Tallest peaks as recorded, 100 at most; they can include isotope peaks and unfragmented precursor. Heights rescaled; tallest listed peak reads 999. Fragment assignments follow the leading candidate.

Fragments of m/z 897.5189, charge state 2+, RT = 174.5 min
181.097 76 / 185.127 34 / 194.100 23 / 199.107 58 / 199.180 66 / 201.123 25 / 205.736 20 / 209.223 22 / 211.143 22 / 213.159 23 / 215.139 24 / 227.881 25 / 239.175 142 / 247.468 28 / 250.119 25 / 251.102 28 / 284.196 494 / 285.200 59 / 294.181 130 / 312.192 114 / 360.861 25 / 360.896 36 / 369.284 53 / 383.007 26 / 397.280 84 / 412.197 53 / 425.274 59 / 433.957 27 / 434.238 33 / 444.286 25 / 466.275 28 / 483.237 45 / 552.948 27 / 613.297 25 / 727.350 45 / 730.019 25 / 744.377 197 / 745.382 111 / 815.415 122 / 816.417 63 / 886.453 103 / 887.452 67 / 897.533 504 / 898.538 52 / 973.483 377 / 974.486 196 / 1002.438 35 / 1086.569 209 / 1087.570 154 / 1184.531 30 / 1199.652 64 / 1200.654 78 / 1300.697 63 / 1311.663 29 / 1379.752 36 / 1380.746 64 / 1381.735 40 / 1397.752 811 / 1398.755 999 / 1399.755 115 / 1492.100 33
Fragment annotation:
| m/z | ion |
|---|---|
| 181.10 | PT-H2O internal |
| 185.13 | AL internal |
| 199.11 | PT internal |
| 201.12 | IS internal |
| 211.14 | IP internal |
| 215.14 | TL internal |
| 284.20 | b3 |
| 285.20 | b3 isotope |
| 294.18 | IPT-H2O internal |
| 312.19 | IPT internal |
| 369.28 | a4 |
| 397.28 | b4 |
| 412.20 | PWQ internal |
| 425.27 | LIPT internal |
| 483.24 | APWQ internal |
| 727.35 | y6-NH3 |
| 744.38 | y6 |
| 745.38 | y6 isotope |
| 815.42 | y7 |
| 816.42 | y7 isotope |
| 886.45 | y8 |
| 887.45 | y8 isotope |
| 973.48 | y9 |
| 974.49 | y9 isotope |
| 1086.57 | y10 |
| 1087.57 | y10 isotope |
| 1199.65 | y11 |
| 1200.65 | y11 isotope |
| 1300.70 | y12 |
| 1379.75 | y13-H2O |
| 1397.75 | y13 |
| 1398.76 | y13 isotope |
| 1399.76 | y13 2nd isotope |
Ranking:
1) VALIPTLISAAPWQASR (secure)
Molecular formula: C83H136N22O22; Matched intensity: 78%; Protein match: Magnesium-chelatase 67 kDa subunit (bchD, Q93SW0); Precursor neutral mass: 1793.023 Da; Order not fixed by the main ion series: V1-L3, P12-R17

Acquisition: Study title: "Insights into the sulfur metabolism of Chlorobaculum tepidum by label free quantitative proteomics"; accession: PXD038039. Sample: Chlorobaculum tepidum TLS. Recorded for this sample: material: whole cell lysate; time: 40 hours post incubation. The proteins underwent trypsin digestion. Fragmentation technique: HCD.